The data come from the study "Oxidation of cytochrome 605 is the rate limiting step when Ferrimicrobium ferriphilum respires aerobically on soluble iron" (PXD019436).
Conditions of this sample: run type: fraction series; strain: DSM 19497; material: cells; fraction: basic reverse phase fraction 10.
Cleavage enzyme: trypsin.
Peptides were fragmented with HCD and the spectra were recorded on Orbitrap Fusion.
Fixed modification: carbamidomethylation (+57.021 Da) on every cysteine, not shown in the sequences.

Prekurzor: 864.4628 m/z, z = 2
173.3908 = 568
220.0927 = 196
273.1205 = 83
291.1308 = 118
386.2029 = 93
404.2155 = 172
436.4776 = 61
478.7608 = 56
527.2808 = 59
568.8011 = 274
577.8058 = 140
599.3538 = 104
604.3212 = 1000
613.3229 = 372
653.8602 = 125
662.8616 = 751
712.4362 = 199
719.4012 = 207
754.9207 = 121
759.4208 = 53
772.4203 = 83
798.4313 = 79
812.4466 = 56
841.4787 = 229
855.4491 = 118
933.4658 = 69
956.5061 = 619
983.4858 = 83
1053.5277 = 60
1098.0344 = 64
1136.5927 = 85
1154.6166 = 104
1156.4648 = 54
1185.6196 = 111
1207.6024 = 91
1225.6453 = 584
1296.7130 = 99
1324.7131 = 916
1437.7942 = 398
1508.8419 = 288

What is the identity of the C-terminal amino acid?
Asparagine, symbol N.

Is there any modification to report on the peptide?
No.

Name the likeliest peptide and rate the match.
{"RLDTIIEDPTAVLASN": "high, 99%"}

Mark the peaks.
* 220.09 = y2
* 291.13 = y3
* 404.22 = y4
* 772.42 = y8
* 599.35 = b5
* 712.44 = b6
* 841.48 = b7
* 956.51 = b8
* 478.76 = b8 2+
* 527.28 = b9 2+
* 1154.62 = b10
* 577.81 = b10 2+
* 1225.65 = b11
* 613.32 = b11 2+
* 1324.71 = b12
* 662.86 = b12 2+
* 1437.79 = b13
* 719.40 = b13 2+
* 1508.84 = b14
* 754.92 = b14 2+
* 798.43 = b15 2+
* 273.12 = y3-H2O
* 386.20 = y4-H2O
* 1136.59 = b10-H2O
* 568.80 = b10-H2O 2+
* 604.32 = b11-H2O 2+
* 653.86 = b12-H2O 2+
* 1296.71 = a12
* 855.45 = parent-H2O 2+